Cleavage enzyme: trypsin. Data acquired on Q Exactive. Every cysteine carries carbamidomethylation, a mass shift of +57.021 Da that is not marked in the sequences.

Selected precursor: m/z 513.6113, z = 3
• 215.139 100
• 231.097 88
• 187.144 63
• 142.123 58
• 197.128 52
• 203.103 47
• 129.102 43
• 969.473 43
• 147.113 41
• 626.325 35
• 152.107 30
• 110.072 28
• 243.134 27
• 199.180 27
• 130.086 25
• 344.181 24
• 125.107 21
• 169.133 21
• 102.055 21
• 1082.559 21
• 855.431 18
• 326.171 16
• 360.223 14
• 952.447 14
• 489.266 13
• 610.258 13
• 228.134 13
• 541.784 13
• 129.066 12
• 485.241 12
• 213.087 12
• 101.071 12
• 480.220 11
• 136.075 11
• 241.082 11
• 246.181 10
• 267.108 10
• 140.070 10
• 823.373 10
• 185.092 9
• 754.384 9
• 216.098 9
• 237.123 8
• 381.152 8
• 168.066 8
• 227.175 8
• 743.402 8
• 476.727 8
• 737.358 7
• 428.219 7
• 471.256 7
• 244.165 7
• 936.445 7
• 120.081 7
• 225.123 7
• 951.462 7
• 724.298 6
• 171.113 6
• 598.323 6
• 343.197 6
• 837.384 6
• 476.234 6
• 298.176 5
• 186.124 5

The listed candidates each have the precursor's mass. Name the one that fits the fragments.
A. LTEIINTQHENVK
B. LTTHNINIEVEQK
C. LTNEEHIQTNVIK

A, that is, LTEIINTQHENVK. Ion types: b and y; matched: 15 for A, 2 for B and 2 for C.

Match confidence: 99%
Annotated peaks: 101.071 [imm(Q)] | 102.055 [imm(E)] | 110.072 [imm(H)] | 129.102 [y1-H2O+] | 130.086 [y1-NH3+] | 147.113 [y1+] | 187.144 [a2+] | 197.128 [b2-H2O+] | 199.180 [internal II-CO] | 203.103 [internal TE-CO] | 213.087 [internal TE-H2O] | 215.139 [b2+] | 216.098 [internal NT] | 225.123 [internal EI-H2O] | 227.175 [internal II] | 228.134 [internal IN] | 231.097 [internal TE] | 243.134 [internal EI] | 246.181 [y2+] | 267.108 [internal HE] | 326.171 [b3-H2O+] | 343.197 [y3-NH3+] | 344.181 [b3+] | 360.223 [y3+] | 381.152 [internal HEN] | 428.219 [y7++] | 471.256 [y4-H2O+] | 476.234 [y8-H2O++] | 476.727 [y8-NH3++] | 480.220 [internal HENV] | 485.241 [y8++] | 489.266 [y4+] | 541.784 [y9++] | 598.323 [y10++] | 626.325 [y5+] | 737.358 [y6-NH3+] | 754.384 [y6+] | 855.431 [y7+] | 951.462 [y8-H2O+] | 952.447 [y8-NH3+] | 969.473 [y8+] | 1082.559 [y9+]